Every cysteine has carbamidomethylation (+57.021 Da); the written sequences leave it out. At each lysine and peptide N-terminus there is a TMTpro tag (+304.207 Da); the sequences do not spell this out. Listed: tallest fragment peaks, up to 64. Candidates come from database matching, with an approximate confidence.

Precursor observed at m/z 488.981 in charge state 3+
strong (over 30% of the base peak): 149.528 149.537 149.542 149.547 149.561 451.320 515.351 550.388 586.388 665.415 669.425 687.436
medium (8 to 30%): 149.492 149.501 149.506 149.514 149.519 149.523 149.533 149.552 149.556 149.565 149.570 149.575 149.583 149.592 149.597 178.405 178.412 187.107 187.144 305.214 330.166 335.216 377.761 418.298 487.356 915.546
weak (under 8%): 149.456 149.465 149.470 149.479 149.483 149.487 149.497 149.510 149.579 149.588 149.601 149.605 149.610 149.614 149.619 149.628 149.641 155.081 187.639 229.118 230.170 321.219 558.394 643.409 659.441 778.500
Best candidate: PIATIDVK
Match confidence: 0.99
PTMs: only the fixed ones; Elemental formula: C55[13C]14H119N11[15N]4O18; From protein: DDB1- and CUL4-associated factor 1 (DCAF1, Q9Y4B6); Species: Homo sapiens; Observed mass: 1463.921 Da; Residues whose order the peaks leave open: P1-I2
Peak identities: 451.320 is y1; 586.388 is b3; 515.351 is b2; 665.415 is y3; 669.425 is b4-H2O; 687.436 is b4; 550.388 is y2; 305.214 is tag ion; 915.546 is b6; 487.356 is a2; 330.166 is internal-TID; 778.500 is y4; 659.441 is a4; 558.394 is a3

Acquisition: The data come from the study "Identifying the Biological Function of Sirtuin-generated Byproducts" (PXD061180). The sample analysed here came from Homo sapiens. Cleavage enzyme: trypsin. Spectra were acquired by HCD fragmentation; the instrument was Orbitrap Fusion Lumos.